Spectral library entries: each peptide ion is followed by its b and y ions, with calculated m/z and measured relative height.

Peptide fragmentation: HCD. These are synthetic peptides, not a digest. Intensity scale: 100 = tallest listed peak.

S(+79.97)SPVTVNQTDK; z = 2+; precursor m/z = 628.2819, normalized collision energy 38
147.1128 24 y1
262.1397 17 y2
363.1874 25 y3
491.2460 13 y4
501.2667 7 y9++
605.2889 52 y5
704.3574 37 y6
805.4050 100 y7
904.4734 59 y8
1001.5262 16 y9

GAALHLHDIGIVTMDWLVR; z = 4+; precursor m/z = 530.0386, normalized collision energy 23
175.1190 10 y1
274.1874 51 y2
287.1790 18 y4++
344.6925 16 y5++
387.2714 75 y3
410.2127 10 y6++
433.5787 9 b13+++
460.7366 5 y7++
464.7536 2 b9++
493.2643 27 b10++
510.2708 1 y8++
549.8063 88 b11++
573.3508 67 y4
577.6276 4 b16+++
599.3406 85 b12++
649.8644 88 b13++
688.3777 100 y5
715.3846 5 b14++
772.8981 66 b15++
815.4158 4 b8
819.4182 22 y6
865.9378 10 b16++
920.4658 9 y7
928.4999 6 b9
985.5214 8 b10
1098.6055 10 b11
1197.6738 2 b12

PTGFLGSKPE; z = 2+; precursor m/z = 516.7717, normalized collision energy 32
199.1077 33 b2
245.1132 100 y2
256.1292 17 b3
373.2082 14 y3
403.1976 29 b4
460.2402 6 y4
517.2617 93 y5
573.3031 4 b6
630.3457 26 y6
777.4141 8 y7
788.4301 10 b8
834.4356 36 y8
935.4833 36 y9

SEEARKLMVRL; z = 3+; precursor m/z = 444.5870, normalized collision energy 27
132.1019 9 y1
217.0819 17 b2
346.1245 2 b3
387.2714 3 y3
407.7245 5 b7++
458.2997 3 y7++
493.8182 21 y8++
518.3119 14 y4
558.3395 100 y9++
622.8608 23 y10++
701.3577 4 b6
759.4910 1 y6

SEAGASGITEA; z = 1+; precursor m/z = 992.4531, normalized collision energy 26
217.0819 9 b2
288.1190 9 b3
320.1452 36 y3
345.1405 15 b4
416.1776 40 b5
503.2096 27 b6
560.2311 88 b7
577.2828 38 y6
673.3151 100 b8
705.3414 20 y8
774.3629 45 b9
776.3785 23 y9
903.4054 31 b10

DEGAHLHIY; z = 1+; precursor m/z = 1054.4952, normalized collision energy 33
295.1652 5 y2
302.0983 4 b3
373.1354 6 b4
432.2242 37 y3
510.1943 99 b5
545.3082 10 y4
623.2784 100 b6
682.3671 7 y5
760.3373 78 b7
810.4257 6 y7
873.4213 27 b8
939.4683 6 y8

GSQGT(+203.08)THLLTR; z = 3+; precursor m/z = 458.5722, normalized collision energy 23
145.0608 41 b2
175.1190 29 y1
273.1194 7 b3
276.1666 50 y2
330.1408 22 b4
370.7243 7 y6++
389.2507 58 y3
502.3347 51 y4
551.2986 36 y8++
615.3279 11 y9++
639.3937 66 y5
740.4413 100 y6

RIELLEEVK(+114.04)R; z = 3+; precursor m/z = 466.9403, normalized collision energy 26
175.1190 6 y1
258.6663 8 y3++
313.2052 4 b5++
323.1876 2 y4++
377.7265 3 b6++
387.7089 3 y5++
399.2350 22 b3
417.2568 36 y2
442.2478 2 b7++
444.2509 2 y6++
512.3191 100 b4
516.3253 44 y3
625.4032 70 b5
645.3679 63 y4
754.4457 36 b6
774.4105 49 y5
883.4883 19 b7
887.4945 2 y6
982.5568 1 b8

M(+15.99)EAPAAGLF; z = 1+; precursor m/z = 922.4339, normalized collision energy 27
277.0853 23 b2
279.1703 1 y2
348.1224 42 b3
407.2289 4 y4
445.1751 3 b4
516.2123 16 b5
575.3188 100 y6
587.2494 23 b6
644.2708 14 b7
646.3559 16 y7
757.3549 25 b8

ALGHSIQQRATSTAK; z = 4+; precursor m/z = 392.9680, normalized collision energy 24
147.1128 5 y1
185.1284 4 b2
218.1499 1 y2
431.7407 4 y8++
443.2408 20 y12+++
451.2408 4 b13+++
462.2479 100 y13+++
495.7700 11 y9++
496.2752 6 b9++
499.9426 67 y14+++
552.3120 7 y10++
582.3176 1 b11++
595.8280 39 y11++
664.3575 2 y12++
676.3575 2 b13++
692.8682 2 y13++

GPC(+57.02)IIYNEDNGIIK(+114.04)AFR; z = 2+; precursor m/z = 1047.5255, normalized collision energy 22
175.1190 37 y1
315.1122 20 b3
322.1874 20 y2
393.2245 57 y3
428.1962 52 b4
541.2803 76 b5
635.3624 56 y4
704.3436 34 b6
748.4464 38 y5
918.5519 24 y7
970.4883 20 y15++
1019.0148 42 y16++
1032.5948 27 y8
1062.4561 28 b9
1147.6218 54 y9
1276.6644 21 y10
1390.7074 68 y11
1459.6886 20 b13
1553.7706 100 y12
1666.8547 41 y13

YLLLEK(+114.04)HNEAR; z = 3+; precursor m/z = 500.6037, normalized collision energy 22
246.1561 2 y2
277.1547 18 b2
390.2387 3 b3
434.7228 3 y6++
489.2416 2 y4
499.2441 7 y7++
555.7861 23 y8++
612.3282 100 y9++
626.3005 1 y5
668.8702 15 y10++